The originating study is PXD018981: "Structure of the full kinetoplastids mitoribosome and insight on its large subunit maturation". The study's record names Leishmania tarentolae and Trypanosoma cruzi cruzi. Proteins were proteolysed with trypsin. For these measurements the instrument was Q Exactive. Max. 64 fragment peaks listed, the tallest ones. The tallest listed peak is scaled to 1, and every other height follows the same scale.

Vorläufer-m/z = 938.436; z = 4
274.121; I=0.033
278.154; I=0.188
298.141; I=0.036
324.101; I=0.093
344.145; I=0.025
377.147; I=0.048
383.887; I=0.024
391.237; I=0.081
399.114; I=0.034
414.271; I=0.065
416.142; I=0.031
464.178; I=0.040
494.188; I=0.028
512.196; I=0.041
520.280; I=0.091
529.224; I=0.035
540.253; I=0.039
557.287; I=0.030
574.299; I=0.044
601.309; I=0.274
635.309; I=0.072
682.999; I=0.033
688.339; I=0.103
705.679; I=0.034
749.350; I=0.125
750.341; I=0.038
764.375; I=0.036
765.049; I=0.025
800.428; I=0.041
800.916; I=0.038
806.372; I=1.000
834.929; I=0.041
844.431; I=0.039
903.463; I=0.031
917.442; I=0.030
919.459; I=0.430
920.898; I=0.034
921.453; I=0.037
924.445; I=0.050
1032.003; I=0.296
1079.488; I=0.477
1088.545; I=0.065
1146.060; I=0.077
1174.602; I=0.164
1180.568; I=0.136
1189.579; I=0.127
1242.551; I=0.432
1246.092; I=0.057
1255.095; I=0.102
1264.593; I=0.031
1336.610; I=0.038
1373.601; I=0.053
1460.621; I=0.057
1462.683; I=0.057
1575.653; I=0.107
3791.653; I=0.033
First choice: KTYAHPPEIHPTNLSFNDIDSMYC[+57.0215]IGNDELMK
Certainty: 99%
Modified residues: carbamidomethylation on C24 | Chemical formula: C164H248N42O53S3 | Calculated monoisotopic mass: 3749.7164 Da | Share of listed intensity explained: 84% | Backbone bonds with an ion: 15 of 31 | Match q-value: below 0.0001 | Protein: Small ribosomal subunit protein mS29 (LtaPh_1200400, A0A640KGW8) | Neutral mass: 3749.715 Da
Ions assigned:
- 806.37: y7
- 1079.49: y9
- 1242.55: y10
- 919.46: y8
- 1032.00: b18²⁺
- 601.31: b5
- 278.15: y2
- 1174.60: b10
- 1180.57: b21-H2O²⁺
- 1189.58: b21²⁺
- 749.35: y6
- 1575.65: y13
- 688.34: b18³⁺
- 1255.10: b22²⁺
- 324.10: internal YC[+57.0215]
- 520.28: y4
- 391.24: y3
- 1146.06: b20²⁺
- 635.31: y5
- 1088.55: b19²⁺
- 1246.09: b22-H2O²⁺
- 1460.62: y12
- 1373.60: y11
- 377.15: internal FND
- 574.30: internal PPEIH
- 834.93: b15-H2O²⁺
- 464.18: internal SFND
- 764.38: b20³⁺
- 274.12: internal C[+57.0215]I
- 416.14: internal GNDE
- 344.15: internal DID